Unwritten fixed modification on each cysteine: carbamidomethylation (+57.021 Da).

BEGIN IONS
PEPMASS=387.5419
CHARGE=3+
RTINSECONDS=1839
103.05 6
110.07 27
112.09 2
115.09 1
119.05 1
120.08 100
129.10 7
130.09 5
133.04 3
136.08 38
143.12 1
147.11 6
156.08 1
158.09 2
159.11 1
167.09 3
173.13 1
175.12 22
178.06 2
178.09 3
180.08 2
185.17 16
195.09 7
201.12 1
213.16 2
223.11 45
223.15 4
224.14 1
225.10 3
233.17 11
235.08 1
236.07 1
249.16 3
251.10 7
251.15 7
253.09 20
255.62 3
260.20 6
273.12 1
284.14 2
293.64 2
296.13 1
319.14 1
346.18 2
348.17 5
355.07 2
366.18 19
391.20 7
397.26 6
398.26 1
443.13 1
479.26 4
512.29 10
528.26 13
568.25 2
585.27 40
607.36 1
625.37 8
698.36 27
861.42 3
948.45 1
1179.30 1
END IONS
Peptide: VLSYLGHTDR
Match probability: 99%
Not ruled out: n/a
PTMs: none
Chemical formula: C51H81N15O16
Theoretical neutral mass: 1159.5986 Da
Matched intensity: 39%
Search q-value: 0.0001
Precursor neutral mass: 1159.604 Da
Residues whose order the peaks leave open: V1-L2, T8-D9
Peak labels: 175.12 y1, 391.20 y3, 528.26 y4, 585.27 y5, 698.36 y6, 861.42 y7, 948.45 y8, 213.16 b2, 158.09 y1-NH3, 273.12 y2-NH3, 255.62 y4-H2O++, 568.25 y5-NH3, 284.14 y5-H2O++, 185.17 a2, 296.13 GHT internal, 110.07 imm(H), 112.09 imm(R-NH3), 136.08 imm(Y)

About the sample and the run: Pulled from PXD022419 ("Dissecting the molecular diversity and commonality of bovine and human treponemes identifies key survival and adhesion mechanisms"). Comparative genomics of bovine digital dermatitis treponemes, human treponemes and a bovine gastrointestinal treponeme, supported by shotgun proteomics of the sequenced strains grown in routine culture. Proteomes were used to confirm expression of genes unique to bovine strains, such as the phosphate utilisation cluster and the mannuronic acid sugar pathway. Sample details: material: cell pellet. The proteins underwent trypsin digestion. The experiment used Q Exactive as its mass spectrometer.